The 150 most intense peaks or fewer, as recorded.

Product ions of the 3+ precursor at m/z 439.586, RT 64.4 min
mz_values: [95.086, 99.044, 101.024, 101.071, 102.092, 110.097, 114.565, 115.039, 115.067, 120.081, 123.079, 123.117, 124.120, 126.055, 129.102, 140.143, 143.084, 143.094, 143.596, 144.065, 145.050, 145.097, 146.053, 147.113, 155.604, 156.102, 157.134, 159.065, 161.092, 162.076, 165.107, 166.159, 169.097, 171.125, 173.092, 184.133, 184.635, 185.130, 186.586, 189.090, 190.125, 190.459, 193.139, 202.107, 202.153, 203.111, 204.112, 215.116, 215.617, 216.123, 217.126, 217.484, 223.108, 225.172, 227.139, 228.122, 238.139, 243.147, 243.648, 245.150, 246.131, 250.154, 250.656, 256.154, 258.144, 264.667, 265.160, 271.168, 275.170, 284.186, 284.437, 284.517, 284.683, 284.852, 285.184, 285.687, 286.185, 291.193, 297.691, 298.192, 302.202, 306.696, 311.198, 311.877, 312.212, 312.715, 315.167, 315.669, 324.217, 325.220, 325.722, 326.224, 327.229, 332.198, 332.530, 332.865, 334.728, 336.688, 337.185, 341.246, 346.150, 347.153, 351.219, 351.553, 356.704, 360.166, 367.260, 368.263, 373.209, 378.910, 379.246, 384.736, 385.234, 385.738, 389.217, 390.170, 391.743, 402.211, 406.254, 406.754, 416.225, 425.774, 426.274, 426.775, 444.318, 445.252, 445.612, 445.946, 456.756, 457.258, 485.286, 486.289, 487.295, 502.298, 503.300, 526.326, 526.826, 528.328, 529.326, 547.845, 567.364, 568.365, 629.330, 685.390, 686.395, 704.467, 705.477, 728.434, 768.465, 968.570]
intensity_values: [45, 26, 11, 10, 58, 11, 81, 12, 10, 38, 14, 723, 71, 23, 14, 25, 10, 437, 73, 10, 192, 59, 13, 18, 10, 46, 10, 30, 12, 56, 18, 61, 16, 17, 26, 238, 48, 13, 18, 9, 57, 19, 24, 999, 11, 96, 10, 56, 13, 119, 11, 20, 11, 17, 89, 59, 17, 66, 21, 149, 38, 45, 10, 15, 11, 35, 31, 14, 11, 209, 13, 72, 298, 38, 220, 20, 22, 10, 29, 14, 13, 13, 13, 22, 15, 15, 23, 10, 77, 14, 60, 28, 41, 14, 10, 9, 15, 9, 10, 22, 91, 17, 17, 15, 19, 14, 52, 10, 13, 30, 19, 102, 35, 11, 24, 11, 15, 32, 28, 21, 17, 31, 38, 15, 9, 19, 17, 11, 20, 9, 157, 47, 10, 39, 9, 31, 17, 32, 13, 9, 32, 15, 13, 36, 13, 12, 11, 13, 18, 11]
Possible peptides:
* TSIALDTIINQK (0.90)
Molecular formula: C57H101N15O20; Monoisotopic mass: 1315.7347 Da; Share of listed intensity explained: 3%; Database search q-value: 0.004; Organism: Ectocarpus siliculosus; Observed mass: 1315.736 Da
Annotation: 101.071 (immonium Q); 129.102 (y1-H2O); 147.113 (y1); 161.092 (a2); 189.090 (b2); 258.144 (y2-NH3); 275.170 (y2); 373.209 (b4); 389.217 (y3); 416.225 (y7²⁺); 502.298 (y4); 503.300 (y4 13C)

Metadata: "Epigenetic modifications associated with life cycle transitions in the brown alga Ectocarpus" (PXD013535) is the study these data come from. The sample comes from Ectocarpus siliculosus. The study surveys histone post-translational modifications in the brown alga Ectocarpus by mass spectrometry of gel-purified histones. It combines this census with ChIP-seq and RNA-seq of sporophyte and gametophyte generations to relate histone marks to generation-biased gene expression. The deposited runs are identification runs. Sample details: strain: Ec32; material: histones from isolated nuclei; extract: acid-extracted histones, SDS-PAGE gel band, protease digest. The peptides come from proteins digested with trypsin. Mass spectrometer Q Exactive HF-X, fragmentation HCD.